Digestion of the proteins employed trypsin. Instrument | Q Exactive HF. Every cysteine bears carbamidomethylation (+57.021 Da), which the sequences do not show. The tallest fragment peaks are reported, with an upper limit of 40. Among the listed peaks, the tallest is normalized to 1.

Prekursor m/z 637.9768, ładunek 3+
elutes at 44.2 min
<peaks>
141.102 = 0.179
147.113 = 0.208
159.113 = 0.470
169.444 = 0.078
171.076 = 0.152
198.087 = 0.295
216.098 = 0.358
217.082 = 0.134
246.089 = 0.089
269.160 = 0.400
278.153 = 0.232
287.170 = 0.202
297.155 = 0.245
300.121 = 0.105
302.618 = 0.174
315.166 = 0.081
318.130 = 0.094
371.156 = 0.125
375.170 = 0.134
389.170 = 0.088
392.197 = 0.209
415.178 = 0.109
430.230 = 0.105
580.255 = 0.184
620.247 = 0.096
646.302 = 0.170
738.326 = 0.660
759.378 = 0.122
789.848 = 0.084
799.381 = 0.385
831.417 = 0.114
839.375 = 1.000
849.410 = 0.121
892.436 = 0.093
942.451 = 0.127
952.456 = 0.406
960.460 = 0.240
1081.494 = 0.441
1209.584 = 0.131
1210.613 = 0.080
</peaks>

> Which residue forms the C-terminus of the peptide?
That is lysine (K).

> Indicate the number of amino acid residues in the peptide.
Peptide length = 19 residues.

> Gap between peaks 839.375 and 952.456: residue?
Observed 113.081, residue mass 113.084, matched to leucine or isoleucine (L/I).

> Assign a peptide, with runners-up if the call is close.
1. AGSVTDTAKEITTGGMNMK (firm, 99%)

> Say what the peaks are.
* 147.11 = y1
* 198.09 = b3-H2O
* 216.10 = b3
* 217.08 = int(TD)
* 246.09 = int(MN)
* 278.15 = y2
* 287.17 = a4
* 297.16 = b4-H2O
* 300.12 = int(TDT-H2O)
* 315.17 = b4
* 318.13 = int(TDT)
* 375.17 = y3-NH3
* 392.20 = y3
* 430.23 = int(TAKE)
* 580.26 = y5
* 620.25 = y6-NH3
* 738.33 = y7
* 799.38 = y15 2+
* 831.42 = b9
* 839.38 = y8
* 892.44 = y17 2+
* 942.45 = b10-H2O
* 952.46 = y9
* 960.46 = b10
* 1081.49 = y10
* 1209.58 = y11